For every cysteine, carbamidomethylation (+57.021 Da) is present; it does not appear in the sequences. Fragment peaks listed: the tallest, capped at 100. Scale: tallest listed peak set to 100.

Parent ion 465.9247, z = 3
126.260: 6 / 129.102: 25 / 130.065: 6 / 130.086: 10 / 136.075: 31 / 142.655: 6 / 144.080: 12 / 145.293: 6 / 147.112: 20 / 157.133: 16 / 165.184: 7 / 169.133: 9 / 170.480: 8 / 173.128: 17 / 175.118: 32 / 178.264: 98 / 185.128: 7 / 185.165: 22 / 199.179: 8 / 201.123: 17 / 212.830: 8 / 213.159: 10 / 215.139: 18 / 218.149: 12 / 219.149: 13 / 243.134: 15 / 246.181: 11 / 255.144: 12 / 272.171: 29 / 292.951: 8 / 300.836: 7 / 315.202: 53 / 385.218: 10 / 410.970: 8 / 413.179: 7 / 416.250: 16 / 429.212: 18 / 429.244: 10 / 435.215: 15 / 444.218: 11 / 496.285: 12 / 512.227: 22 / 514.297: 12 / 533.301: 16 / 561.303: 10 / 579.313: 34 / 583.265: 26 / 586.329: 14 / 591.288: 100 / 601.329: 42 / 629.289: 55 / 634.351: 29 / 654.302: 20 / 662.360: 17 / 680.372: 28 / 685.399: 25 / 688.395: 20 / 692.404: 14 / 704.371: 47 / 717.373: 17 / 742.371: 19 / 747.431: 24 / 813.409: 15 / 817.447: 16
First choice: RVYGDIIYTPAK (prob. 0.99)
Chemical formula: C65H102N16O18 | Matched intensity: 29% | Backbone bonds with an ion: 7 of 11 | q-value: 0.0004 | Precursor neutral mass: 1394.752 Da
Interpreted peaks: y1-H2O 129.102; y1-NH3 130.086; immonium Y 136.075; y1 147.112; y2-NH3 201.123; y2 218.149; y3 315.202; y4 416.250; y5-H2O 561.303; y5 579.313; b5 591.288; b6 704.371

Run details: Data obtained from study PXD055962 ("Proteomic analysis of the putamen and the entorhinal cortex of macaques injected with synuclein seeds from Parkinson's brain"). Sample conditions: organism: Papio (baboon). enzyme=trypsin. Measured on Orbitrap Fusion Lumos (HCD).